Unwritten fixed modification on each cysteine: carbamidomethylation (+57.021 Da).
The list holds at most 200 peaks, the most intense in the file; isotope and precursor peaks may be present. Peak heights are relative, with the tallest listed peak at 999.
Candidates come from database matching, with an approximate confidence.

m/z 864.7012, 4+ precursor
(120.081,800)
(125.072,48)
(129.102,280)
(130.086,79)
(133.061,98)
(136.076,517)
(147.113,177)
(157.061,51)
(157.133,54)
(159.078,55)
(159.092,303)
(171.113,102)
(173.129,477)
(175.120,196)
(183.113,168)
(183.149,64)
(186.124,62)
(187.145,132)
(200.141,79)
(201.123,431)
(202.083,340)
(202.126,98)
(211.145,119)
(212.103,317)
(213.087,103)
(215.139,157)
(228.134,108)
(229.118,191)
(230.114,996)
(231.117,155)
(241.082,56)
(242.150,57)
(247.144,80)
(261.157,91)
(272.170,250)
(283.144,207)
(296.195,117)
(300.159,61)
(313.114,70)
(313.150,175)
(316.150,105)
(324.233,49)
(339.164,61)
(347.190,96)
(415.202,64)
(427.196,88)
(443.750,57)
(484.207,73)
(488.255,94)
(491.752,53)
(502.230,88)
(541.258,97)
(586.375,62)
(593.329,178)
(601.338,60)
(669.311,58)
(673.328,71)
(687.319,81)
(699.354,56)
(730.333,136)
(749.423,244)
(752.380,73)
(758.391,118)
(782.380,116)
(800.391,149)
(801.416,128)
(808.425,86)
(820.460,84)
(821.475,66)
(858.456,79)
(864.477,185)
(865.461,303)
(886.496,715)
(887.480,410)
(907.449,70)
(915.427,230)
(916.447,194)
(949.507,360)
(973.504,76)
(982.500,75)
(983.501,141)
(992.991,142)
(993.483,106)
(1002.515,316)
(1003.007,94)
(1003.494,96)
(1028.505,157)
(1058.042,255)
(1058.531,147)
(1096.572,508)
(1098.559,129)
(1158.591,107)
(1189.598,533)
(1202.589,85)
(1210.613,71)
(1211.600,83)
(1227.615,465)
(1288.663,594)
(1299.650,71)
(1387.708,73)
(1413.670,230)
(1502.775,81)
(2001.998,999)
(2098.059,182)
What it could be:
1) LDPNTPNYLLSLLGNDTLNVVTSDHRPFTTK	0.90
Modifications: none | Theoretical neutral mass: 3454.7732 Da | Mass error: +0.7 ppm | Explained intensity: 41% | Bonds covered: 14 of 30 | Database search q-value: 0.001 | From protein: Collapsin response mediator protein 5.1 (dpysl5a, Q52PJ7) | Position in protein: 302-332
Peak annotations: 120.081 (imm F), 129.102 (y1-H2O), 130.086 (y1-NH3), 136.076 (imm Y), 147.113 (y1), 201.123 (a2), 202.126 (a2 iso1), 229.118 (b2), 313.150 (internal-PNT), 427.196 (internal-NTPN), 443.750 (y7(2+)), 541.258 (b5), 593.329 (y5), 601.338 (internal-PNYLL), 749.423 (y6), 858.456 (y15(2+)), 886.496 (y7), 907.449 (y16-NH3(2+)), 915.427 (b8), 983.501 (y8-H2O), 992.991 (y18-NH3(2+)), 1028.505 (b9), 1058.042 (y19(2+)), 1189.598 (y10), 1210.613 (b11-H2O), 1211.600 (b11-NH3), 1288.663 (y11), 1387.708 (y12), 2001.998 (y18), 2098.059 (y19-NH3)

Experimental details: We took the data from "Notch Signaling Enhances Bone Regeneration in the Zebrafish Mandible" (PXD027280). Taxonomy: Danio rerio. Digestion enzyme: trypsin. The measurements were made on Q Exactive HF. Peaks come from MaxQuant's processed lists, in which most multiply charged fragments are given as 1+.